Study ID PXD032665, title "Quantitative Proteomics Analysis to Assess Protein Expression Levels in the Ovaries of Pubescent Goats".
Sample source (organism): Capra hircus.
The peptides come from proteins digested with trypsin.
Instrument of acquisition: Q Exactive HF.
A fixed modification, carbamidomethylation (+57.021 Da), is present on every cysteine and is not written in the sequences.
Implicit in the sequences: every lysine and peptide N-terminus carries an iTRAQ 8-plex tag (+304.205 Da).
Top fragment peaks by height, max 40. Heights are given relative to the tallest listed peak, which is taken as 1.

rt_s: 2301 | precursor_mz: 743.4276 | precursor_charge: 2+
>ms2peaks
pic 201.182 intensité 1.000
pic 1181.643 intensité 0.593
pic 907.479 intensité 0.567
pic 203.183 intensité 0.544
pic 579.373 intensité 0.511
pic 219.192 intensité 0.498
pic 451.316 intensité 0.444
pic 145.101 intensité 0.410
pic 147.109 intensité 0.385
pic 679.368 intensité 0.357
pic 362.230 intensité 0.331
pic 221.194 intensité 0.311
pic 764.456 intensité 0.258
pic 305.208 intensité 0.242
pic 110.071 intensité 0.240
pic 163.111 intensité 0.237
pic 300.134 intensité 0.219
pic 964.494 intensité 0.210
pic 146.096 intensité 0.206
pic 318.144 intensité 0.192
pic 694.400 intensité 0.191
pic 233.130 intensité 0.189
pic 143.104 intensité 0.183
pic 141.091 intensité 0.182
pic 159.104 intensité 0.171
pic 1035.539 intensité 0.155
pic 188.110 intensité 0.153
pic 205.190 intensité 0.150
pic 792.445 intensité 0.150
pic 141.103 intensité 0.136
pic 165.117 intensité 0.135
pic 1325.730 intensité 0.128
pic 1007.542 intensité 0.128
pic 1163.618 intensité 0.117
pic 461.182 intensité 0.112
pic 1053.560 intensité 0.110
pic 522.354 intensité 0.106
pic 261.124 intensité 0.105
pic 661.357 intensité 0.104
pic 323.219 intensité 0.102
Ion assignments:
451.316 → y1 +K
522.354 → y2 +A
579.373 → y3 +G
694.400 → y4 +D
362.230 → b1 +G
679.368 → b4 +YPG
792.445 → b5 +L
907.479 → b6 +D
964.494 → b7 +G
1035.539 → b8 +A
661.357 → b4-H2O
764.456 → a5
1007.542 → a8
318.144 → int(YPG)
Hits:
- GYPGLDGAK (almost certain, 99%)
Chemical formula: C53[13C]14H108N16[15N]2O19; Monoisotopic mass: 1484.8449 Da; Error: -2.8 ppm; Cleavages seen: 6 of 8; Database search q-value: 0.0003; Order not fixed by the main ion series: Y2-G4